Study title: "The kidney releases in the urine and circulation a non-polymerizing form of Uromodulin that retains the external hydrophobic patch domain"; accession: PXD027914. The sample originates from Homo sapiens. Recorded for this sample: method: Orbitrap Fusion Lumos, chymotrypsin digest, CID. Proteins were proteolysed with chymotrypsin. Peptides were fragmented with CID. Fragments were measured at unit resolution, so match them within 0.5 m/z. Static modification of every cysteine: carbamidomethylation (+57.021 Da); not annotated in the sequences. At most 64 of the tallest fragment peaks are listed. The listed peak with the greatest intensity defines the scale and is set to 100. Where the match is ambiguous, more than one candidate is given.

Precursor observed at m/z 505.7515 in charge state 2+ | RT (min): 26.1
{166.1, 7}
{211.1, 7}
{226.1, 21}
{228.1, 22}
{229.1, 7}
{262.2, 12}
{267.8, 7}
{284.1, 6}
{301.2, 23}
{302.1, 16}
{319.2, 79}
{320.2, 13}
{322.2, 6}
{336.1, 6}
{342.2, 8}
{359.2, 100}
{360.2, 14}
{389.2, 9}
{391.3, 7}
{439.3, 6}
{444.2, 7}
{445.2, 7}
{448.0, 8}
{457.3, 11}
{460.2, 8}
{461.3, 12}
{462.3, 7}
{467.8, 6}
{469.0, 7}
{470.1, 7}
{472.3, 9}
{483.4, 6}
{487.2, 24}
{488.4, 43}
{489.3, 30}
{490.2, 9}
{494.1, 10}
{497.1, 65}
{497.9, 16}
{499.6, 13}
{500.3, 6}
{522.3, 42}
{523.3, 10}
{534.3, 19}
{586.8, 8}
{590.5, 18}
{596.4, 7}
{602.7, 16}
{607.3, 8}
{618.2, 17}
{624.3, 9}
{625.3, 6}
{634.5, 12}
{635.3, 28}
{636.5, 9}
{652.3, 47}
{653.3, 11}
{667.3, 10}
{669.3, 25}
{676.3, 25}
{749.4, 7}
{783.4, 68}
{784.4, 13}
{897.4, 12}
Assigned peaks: 262.2 is y2+ | 359.2 is y3+ | 522.3 is y4+ | 669.3 is y5+ | 783.4 is y6+ | 897.4 is y7+ | 228.1 is b2+ | 342.2 is b3+ | 652.3 is b5+ | 749.4 is b6+ | 211.1 is b2-NH3+ | 472.3 is b4-NH3+ | 635.3 is b5-NH3+ | 461.3 is a4+ | 624.3 is a5+ | 497.1 is prec-H2O++ | 360.2 is y3+ isotope | 523.3 is y4+ isotope | 636.5 is b5-NH3+ isotope | 653.3 is b5+ isotope | 784.4 is y6+ isotope
Call: LNNFYPKD
How sure: 99%
PTMs: none
Formula: C47H67N11O14
Calculated monoisotopic mass: 1009.4869 Da
Error: +1.5 ppm
Precursor neutral mass: 1009.488 Da